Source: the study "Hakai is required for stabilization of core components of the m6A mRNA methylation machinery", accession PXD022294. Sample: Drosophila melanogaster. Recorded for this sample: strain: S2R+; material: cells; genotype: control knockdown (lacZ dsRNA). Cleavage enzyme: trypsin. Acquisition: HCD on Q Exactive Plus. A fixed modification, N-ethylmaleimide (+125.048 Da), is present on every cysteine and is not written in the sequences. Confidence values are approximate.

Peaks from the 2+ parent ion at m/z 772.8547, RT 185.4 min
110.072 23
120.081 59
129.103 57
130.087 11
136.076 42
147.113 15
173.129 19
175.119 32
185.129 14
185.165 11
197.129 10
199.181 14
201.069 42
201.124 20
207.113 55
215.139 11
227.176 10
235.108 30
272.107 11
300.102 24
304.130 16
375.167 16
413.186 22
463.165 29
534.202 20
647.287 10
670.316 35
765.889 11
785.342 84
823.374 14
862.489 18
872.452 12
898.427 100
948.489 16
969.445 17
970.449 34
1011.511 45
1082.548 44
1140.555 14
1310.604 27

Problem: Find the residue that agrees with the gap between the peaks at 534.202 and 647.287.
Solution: It works out to 113.085, which fits leucine or isoleucine (L/I) (residue mass 113.084).

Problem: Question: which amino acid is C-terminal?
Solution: Arginine [R].

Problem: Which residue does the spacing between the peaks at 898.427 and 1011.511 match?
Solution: The interval measures 113.084 and matches leucine or isoleucine (L/I), residue mass 113.084.

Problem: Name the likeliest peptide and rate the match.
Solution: SFCALIDSSSSFR
Certainty: 0.99

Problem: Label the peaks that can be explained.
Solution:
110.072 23 ?
120.081 59 imm(F)
129.103 57 ?
130.087 11 ?
136.076 42 ?
147.113 15 ?
173.129 19 ?
175.119 32 y1
185.129 14 AL internal
185.165 11 ?
197.129 10 ?
199.181 14 LI-CO internal
201.069 42 ?
201.124 20 ?
207.113 55 a2
215.139 11 ?
227.176 10 LI internal
235.108 30 b2
272.107 11 CA-CO internal
300.102 24 CA internal
304.130 16 ?
375.167 16 ?
413.186 22 CAL internal
463.165 29 b3
534.202 20 b4
647.287 10 b5
670.316 35 y6
765.889 11 ?
785.342 84 y7
823.374 14 ?
862.489 18 ?
872.452 12 ?
898.427 100 y8
948.489 16 ?
969.445 17 ?
970.449 34 ?
1011.511 45 y9
1082.548 44 y10
1140.555 14 ?
1310.604 27 y11

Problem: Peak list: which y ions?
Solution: y1, y6, y7, y8, y9, y10 and y11.

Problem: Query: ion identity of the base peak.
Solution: The peak at m/z 898.427 comes from y8, that is, the last 8 residues (IDSSSSFR), charge 1+.